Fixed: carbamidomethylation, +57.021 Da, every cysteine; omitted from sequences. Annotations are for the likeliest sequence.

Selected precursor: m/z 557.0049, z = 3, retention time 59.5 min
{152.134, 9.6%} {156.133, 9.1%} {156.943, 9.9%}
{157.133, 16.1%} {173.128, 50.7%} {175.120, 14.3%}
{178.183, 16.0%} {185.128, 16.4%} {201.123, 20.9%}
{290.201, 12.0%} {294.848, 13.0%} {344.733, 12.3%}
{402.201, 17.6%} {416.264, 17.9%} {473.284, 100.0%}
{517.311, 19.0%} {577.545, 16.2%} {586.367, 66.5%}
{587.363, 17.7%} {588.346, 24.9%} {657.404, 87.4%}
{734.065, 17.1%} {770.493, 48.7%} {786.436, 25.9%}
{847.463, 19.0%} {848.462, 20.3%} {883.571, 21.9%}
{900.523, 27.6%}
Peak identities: y_4 at 473.284 | y_6 at 657.404 | y_5 at 586.367 | a_2 at 173.128 | y_7 at 770.493 | b_8 at 786.436 | y_8 at 883.571 | b_2 at 201.123 | y_3 at 416.264 | int. SSVQ at 402.201 | int. AI at 185.128 | int. AI-CO at 157.133 | y_1 at 175.120
Likeliest peptide: LSSVQSAILLAIGLQR
Match confidence: 0.99
Modified residues: none
Elemental formula: C74H133N21O22
Calculated monoisotopic mass: 1667.9934 Da
Error: -0.3 ppm
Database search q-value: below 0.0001
From protein: RNA cytidine acetyltransferase (KRE33, P53914)
Residues: 877-892
Species: Saccharomyces cerevisiae
Measured neutral mass: 1667.993 Da
Residues the ladder does not order: L1-S2, S3-I8, L14-Q15

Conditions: Taxon: Saccharomyces cerevisiae. Experimental condition: method: Orbitrap Fusion Lumos, C-terminal FLAG tag dataset. Protease used: trypsin.